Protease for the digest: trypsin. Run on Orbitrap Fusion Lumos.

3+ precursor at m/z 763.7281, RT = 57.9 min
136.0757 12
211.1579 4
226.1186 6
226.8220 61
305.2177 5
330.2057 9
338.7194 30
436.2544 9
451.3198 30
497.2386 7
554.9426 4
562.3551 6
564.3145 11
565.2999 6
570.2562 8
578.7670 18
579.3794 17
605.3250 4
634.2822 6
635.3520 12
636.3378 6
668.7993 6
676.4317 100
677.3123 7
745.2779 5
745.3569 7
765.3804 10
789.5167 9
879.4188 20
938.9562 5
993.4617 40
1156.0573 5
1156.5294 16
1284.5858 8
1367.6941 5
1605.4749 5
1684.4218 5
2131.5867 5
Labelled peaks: 136.0757 imm Y, 226.1186 internal PQ, 330.2057 y3-NH3^2+, 338.7194 y3^2+, 436.2544 b1, 451.3198 y1, 562.3551 y2-NH3, 565.2999 b2, 579.3794 y2, 636.3378 b3, 676.4317 y3, 765.3804 b4, 789.5167 y4, 879.4188 b5, 993.4617 b6, 1156.5294 b7, 1284.5858 b8
Candidates, best first:
  (tmtpro)-MQ(deam)AENNYQSELPQK(tmtpro) - uncertain, 50%
  (tmtpro)-MQ(deam)AENNYQSEIPQK(tmtpro) - outside chance, 25%
  (tmtpro)-MQAEN(deam)NYQSELPQK(tmtpro) - outside chance, 15%
Measured neutral mass: 2288.162 Da